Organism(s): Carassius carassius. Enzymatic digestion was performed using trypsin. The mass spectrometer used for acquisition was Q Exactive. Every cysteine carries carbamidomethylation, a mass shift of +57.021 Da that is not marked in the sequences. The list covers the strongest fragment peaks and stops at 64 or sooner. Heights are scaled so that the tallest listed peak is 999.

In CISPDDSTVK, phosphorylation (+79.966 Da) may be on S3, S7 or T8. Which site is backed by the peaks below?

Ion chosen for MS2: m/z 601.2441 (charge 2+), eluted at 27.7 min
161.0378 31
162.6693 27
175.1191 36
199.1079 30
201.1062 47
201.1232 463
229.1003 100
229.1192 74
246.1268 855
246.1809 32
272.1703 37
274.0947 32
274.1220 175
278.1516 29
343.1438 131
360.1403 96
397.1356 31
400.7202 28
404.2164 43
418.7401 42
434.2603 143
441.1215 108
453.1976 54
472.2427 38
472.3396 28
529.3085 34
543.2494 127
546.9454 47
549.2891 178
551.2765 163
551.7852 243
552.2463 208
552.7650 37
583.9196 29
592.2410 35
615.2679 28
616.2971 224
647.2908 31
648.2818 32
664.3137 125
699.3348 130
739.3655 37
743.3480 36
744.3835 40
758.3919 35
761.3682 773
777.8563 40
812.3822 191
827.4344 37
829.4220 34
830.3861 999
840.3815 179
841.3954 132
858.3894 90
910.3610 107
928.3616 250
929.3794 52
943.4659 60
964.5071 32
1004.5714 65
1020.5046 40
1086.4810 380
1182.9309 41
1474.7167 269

S3 is the modified position, so the peptide reads CIS[+79.9663]PDDSTVK. When tested against y4 at 434.2603, y5 at 549.2891 and y7 at 761.3682, the placement at S3 holds and the placement at S7 does not. What is seen for y4 at 434.2603, y5 at 549.2891 and y7 at 761.3682 fits S3 and does not fit T8.

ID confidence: confident
Peak assignments: y2 (246.1809), y4 (434.2603), y5 (549.2891), y6 (664.3137), y7 (761.3682), y8 (928.3616), b2 (274.1220), b3 (441.1215), y6-NH3 (647.2908), y8-H3PO4 (830.3861), y8-H2O (910.3610), y9-H3PO4 (943.4659), y9-H3PO4²⁺ (472.2427), b3-H3PO4 (343.1438), a2 (246.1268), prec-H2O²⁺ (592.2410), int. TV (201.1232)